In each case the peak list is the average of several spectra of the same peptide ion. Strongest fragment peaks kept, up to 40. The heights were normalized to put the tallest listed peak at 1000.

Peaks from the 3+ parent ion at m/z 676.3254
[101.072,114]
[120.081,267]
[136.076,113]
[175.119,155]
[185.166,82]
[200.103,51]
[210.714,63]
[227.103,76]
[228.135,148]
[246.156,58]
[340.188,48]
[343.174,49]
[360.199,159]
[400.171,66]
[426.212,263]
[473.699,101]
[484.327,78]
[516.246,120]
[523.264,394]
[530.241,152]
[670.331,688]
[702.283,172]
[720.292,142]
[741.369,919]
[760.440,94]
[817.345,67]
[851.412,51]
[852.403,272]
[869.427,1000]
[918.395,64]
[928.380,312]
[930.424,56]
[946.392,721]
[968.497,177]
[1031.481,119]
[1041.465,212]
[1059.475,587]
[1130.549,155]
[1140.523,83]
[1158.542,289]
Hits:
- EGFDRDPELVQAFYNAR	0.99
PTMs: none
Formula: C90H131N25O29
Bonds covered: 11 of 16
Protein match: NAD-dependent protein deacylase (cobB, P75960)
Protein positions: 79-95
Protein's organism: Escherichia coli
Peak identities:
175.119 y1
246.156 y2
360.199 y3
523.264 y4
670.331 y5
741.369 y6
869.427 y7
968.497 y8
720.292 b6
817.345 b7
946.392 b8
473.699 b8^2
1059.475 b9
530.241 b9^2
1158.542 b10
343.174 y3-NH3
852.403 y7-NH3
702.283 b6-H2O
400.171 b7-H2O^2
928.380 b8-H2O
1041.465 b9-H2O
1140.523 b10-H2O
918.395 a8
1031.481 a9
1130.549 a10
200.103 int QA
227.103 int PE
228.135 int VQ
340.188 int PEL
101.072 imm(Q)
120.081 imm(F)
136.076 imm(Y)

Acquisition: Organism(s): Escherichia coli. Fragmentation used: HCD.